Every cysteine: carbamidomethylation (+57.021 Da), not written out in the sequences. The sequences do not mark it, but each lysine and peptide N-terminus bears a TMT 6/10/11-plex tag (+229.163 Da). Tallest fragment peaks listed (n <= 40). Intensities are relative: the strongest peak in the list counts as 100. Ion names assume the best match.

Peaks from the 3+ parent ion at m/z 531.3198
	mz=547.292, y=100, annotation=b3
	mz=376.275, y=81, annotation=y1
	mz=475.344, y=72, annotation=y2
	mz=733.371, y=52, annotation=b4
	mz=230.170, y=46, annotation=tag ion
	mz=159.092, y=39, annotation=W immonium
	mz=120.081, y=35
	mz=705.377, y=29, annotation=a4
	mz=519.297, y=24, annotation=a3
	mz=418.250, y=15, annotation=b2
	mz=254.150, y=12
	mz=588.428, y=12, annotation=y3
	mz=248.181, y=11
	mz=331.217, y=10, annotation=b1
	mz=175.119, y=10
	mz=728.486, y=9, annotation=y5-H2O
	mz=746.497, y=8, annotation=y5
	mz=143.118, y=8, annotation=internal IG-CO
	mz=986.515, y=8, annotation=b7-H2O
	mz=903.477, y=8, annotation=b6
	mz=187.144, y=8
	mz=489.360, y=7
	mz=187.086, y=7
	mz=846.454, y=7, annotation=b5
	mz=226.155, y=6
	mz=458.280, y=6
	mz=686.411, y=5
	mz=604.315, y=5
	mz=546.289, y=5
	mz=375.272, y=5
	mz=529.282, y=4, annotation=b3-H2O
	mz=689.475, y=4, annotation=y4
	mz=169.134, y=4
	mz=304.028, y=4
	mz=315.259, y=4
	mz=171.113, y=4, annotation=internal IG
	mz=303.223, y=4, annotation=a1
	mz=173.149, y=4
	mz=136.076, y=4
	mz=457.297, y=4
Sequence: TSEWIGTLVK, very strong, 99%
Modifications: only the fixed ones
Molecular formula: C68[13C]8H124N14[15N]2O20
Monoisotopic mass: 1590.9387 Da
Mass error: -0.7 ppm
Cleavages seen: 9 of 9
Protein: NADPH-dependent 3-keto-steroid reductase Hsd3b5 (Hsd3b5, Q61694)
Protein's organism: Mus musculus
Precursor neutral mass: 1590.938 Da

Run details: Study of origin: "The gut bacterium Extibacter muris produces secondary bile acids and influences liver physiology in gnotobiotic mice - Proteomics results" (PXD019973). Species: Mus musculus. Experimental condition: material: liver. Proteolytic enzyme: trypsin. Instrument: Q Exactive HF.